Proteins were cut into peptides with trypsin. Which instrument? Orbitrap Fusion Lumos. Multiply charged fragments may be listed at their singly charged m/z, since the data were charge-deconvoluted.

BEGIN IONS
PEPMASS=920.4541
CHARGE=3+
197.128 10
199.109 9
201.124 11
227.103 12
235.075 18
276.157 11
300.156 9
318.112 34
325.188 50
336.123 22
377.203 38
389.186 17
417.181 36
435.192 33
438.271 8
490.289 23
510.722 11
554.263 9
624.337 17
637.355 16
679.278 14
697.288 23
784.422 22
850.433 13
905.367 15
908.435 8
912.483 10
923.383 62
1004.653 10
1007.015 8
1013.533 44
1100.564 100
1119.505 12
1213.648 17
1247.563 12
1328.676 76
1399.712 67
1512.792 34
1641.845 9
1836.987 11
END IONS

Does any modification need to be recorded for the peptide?
Yes. The peptide carries the following: oxidation on M2.

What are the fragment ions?
276.157 [y2+], 377.203 [y3+], 490.289 [y4+], 637.355 [y5+], 784.422 [y6+], 912.483 [y7+], 1013.533 [y8+], 1100.564 [y9+], 1213.648 [y10+], 1328.676 [y11+], 1399.712 [y12+], 1512.792 [y13+], 1836.987 [y16+], 235.075 [b2+], 336.123 [b3+], 435.192 [b4+], 697.288 [b6+], 923.383 [b8+], 1119.505 [b10+], 1247.563 [b11+], 318.112 [b3-H2O+], 417.181 [b4-H2O+], 679.278 [b6-H2O+], 905.367 [b8-H2O+], 197.128 [int. PV], 199.109 [int. PE-CO], 201.124 [int. TV], 227.103 [int. PE], 300.156 [int. LAD], 325.188 [int. PVQ], 438.271 [int. PVQL], 624.337 [int. PVQLAD]

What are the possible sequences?
- SM[Oxidation]TVFDPEPVQLADLSTQFFLTEK (confidence 99%)

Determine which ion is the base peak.
m/z 1100.564 is assigned as y9+, that is, the last 9 residues (STQFFLTEK), charge 1+.